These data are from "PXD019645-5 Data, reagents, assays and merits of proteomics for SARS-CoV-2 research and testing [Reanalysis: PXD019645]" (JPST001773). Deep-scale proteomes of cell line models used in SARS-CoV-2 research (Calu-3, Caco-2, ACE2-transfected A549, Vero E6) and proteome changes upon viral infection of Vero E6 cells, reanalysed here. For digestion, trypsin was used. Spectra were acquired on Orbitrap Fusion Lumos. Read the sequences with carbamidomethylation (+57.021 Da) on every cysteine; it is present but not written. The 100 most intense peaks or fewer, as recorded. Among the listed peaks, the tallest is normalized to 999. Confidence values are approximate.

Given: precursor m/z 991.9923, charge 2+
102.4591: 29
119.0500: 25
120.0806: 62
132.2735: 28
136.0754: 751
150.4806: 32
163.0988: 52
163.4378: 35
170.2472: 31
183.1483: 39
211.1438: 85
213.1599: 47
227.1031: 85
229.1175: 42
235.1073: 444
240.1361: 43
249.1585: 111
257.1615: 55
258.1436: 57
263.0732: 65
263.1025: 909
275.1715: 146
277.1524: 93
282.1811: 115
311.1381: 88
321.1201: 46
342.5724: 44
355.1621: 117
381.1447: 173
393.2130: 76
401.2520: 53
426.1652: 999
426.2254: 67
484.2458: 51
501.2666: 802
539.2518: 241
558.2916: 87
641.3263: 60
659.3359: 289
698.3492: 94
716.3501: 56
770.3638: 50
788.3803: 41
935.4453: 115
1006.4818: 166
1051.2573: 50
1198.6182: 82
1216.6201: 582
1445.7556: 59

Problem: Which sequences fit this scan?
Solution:
1. DFYIVEPLAFEGTPEQK, 99%

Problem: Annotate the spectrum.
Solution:
ion	m/z
y2	275.1715
y4	501.2666
y6	659.3359
y7	788.3803
y8	935.4453
y9	1006.4818
y11	1216.6201
b2	263.1025
b3	426.1652
b4	539.2518
y2-H2O	257.1615
y2-NH3	258.1436
y6-H2O	641.3263
y7-H2O	770.3638
y11-H2O	1198.6182
a2	235.1073
int. PL-CO	183.1483
int. PL	211.1438
int. IV	213.1599
int. EP	227.1031
int. VE	229.1175
int. YI-CO	249.1585
int. YI	277.1524
int. PLA	282.1811
int. FY	311.1381
int. PEQ	355.1621
int. PLAFE	558.2916
immonium F	120.0806
immonium Y	136.0754

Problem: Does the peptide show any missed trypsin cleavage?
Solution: No, none.